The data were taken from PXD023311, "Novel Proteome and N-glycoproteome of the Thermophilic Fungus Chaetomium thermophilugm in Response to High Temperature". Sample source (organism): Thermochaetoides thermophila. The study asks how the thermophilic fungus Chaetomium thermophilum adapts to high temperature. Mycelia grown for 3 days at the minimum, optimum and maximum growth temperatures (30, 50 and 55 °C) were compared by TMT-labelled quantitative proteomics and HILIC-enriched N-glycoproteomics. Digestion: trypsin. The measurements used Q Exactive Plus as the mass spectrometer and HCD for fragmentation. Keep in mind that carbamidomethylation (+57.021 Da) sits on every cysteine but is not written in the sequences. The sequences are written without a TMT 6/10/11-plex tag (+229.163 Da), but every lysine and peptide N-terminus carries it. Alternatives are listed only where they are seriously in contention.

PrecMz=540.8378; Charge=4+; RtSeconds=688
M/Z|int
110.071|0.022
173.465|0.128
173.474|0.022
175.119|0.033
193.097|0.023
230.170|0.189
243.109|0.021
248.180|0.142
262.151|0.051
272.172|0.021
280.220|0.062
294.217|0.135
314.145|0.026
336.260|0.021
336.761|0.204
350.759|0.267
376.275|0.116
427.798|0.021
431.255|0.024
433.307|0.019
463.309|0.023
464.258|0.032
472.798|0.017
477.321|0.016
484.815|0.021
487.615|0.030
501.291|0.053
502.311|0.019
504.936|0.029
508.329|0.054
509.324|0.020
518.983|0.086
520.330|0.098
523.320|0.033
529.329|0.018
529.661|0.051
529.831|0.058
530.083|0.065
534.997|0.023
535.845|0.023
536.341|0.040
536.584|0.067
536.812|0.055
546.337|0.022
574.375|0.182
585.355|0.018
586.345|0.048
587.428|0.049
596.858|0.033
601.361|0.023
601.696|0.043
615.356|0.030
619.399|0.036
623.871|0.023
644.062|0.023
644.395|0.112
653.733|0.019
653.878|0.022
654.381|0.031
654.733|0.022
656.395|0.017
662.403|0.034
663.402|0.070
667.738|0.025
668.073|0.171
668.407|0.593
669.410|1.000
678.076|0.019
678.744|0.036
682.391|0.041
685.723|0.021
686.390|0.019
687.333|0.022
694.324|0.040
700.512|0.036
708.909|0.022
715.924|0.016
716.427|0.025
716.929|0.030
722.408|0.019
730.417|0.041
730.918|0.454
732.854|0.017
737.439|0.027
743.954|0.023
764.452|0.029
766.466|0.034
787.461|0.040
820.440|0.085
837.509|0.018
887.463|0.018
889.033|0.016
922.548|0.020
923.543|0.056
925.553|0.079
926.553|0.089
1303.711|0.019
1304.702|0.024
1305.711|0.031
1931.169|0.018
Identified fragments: 230.170 -> cleaved tag, 294.217 -> b1 2+, 350.759 -> b2 2+, 376.275 -> y1, 427.798 -> b4 2+, 477.321 -> y2, 484.815 -> b5 2+, 487.615 -> y9 3+, 529.661 -> b8 3+, 536.341 -> p-H2O 4+, 536.584 -> p-NH3 4+, 546.337 -> y5 2+, 574.375 -> y3, 587.428 -> b1, 596.858 -> y6 2+, 615.356 -> b7 2+, 653.878 -> y7 2+, 654.381 -> y7 2+ isotope, 682.391 -> y8 2+, 700.512 -> b2, 722.408 -> y9-NH3 2+, 730.918 -> y9 2+, 787.461 -> y10 2+, 887.463 -> internal PGNTCK
Candidates: {"KIPGNTCKPTK": "99%"}
Mass error: -2.3 ppm; Bonds covered: 10 of 10; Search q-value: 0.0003; Species: Chaetomium thermophilum; Neutral mass: 2159.322 Da